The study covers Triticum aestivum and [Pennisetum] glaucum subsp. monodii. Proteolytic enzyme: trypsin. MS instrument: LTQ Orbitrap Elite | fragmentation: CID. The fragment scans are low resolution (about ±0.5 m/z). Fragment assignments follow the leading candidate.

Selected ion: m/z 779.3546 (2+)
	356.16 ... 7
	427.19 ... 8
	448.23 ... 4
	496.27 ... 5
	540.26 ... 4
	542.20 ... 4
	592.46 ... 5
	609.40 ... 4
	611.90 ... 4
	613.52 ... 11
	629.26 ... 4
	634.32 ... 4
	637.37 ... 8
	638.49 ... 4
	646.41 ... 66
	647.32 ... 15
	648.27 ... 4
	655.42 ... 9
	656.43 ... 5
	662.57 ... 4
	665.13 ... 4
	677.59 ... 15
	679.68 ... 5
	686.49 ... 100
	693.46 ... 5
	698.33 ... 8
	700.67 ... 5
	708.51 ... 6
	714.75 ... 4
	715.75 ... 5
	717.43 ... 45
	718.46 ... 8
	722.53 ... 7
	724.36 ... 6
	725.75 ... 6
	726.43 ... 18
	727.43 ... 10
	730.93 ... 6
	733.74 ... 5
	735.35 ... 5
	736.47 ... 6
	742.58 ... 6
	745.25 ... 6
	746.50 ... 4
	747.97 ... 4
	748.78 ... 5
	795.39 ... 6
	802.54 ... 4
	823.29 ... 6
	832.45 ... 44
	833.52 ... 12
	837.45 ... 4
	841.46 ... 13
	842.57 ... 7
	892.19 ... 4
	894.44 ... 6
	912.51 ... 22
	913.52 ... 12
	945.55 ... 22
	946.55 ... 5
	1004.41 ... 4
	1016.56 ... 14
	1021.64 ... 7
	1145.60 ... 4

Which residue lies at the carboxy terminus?
Arginine, written R.

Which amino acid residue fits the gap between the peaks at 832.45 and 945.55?
The peaks are 113.10 apart, matching leucine or isoleucine (L/I) with residue mass 113.08.

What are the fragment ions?
448.23 y4, 646.41 y6, 717.43 y7, 832.45 y8, 945.55 y9, 1016.56 y10, 1145.60 y11, 686.49 y13^2+, 542.20 b5, 613.52 b6, 726.43 b7, 841.46 b8, 912.51 b9, 677.59 y13-18^2+, 894.44 b9-18, 698.33 a7, 647.32 y6 isotope, 718.46 y7 isotope, 727.43 b7 isotope, 833.52 y8 isotope, 842.57 b8 isotope, 913.52 b9 isotope, 946.55 y9 isotope

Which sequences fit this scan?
{"DAPEEALDAPTGESR": "99%"}

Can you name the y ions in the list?
y4, y6, y7, y8, y9, y10, y11 and y13.

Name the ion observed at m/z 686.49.
m/z 686.49, ion y13^2+, the last 13 residues (PEEALDAPTGESR), charge 2+.

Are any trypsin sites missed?
The peptide contains none.